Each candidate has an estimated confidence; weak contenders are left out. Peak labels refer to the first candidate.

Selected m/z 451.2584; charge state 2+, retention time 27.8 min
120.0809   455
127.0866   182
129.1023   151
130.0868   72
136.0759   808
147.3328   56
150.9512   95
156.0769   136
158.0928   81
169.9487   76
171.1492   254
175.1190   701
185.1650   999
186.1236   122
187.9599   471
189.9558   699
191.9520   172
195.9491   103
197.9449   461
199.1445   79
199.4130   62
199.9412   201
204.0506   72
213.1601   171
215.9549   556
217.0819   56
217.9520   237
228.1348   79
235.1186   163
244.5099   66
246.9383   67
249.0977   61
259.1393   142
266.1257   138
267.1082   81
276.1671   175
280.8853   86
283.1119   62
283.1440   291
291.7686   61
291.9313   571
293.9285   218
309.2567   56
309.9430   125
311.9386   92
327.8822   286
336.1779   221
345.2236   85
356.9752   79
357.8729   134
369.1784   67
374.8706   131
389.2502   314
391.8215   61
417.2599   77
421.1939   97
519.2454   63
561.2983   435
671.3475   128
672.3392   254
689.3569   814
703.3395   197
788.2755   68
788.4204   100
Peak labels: 175.12: y1 +R; 276.17: y2 +T; 389.25: y3 +I; 561.30: y5 +GD; 689.36: y6 +Q; 788.42: y7 +V; 213.16: b2 +LV; 158.09: y1-NH3; 259.14: y2-NH3; 671.35: y6-H2O; 336.18: y6-H2O++; 185.17: a2
Matches:
#1 LVQGDITR - 99%
Calculated mass: 900.5029 Da | Error: -0.7 ppm | Bonds covered: 6 of 7 | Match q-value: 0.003 | Taxon: Salpingoeca rosetta

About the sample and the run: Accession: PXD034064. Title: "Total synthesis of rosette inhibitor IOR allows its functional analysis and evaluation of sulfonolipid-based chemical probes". Protease for the digest: trypsin.